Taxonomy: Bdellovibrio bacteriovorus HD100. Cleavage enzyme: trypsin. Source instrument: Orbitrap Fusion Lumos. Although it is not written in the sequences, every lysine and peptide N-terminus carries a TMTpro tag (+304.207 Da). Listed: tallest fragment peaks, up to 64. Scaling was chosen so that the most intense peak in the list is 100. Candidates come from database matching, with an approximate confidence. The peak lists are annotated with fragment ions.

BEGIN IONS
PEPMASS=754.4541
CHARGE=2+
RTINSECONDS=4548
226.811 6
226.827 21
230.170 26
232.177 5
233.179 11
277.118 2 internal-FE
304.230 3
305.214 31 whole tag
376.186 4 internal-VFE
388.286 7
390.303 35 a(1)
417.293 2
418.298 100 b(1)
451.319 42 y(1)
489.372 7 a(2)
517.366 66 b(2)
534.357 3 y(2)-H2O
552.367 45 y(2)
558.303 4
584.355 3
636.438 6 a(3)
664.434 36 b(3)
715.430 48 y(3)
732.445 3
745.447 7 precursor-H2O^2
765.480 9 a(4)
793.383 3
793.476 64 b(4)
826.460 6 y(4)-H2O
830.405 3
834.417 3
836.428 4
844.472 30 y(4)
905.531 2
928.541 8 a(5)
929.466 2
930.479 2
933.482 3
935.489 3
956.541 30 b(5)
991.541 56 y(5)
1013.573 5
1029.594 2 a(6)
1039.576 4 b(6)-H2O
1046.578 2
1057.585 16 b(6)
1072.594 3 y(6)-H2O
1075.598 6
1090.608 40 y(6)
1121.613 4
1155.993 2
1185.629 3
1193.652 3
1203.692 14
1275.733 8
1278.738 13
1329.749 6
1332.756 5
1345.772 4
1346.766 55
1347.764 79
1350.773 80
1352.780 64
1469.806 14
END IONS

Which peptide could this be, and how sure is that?
LVFEYTK
Posterior probability: 99%
Alternative assignments: none

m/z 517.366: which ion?
mz=517.366; ion=b(2); description=the first 2 residues (LV), charge 1+

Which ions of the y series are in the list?
y1, y2, y3, y4, y5 and y6.

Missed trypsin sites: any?
No missed cleavages.

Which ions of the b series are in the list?
b1, b2, b3, b4, b5 and b6.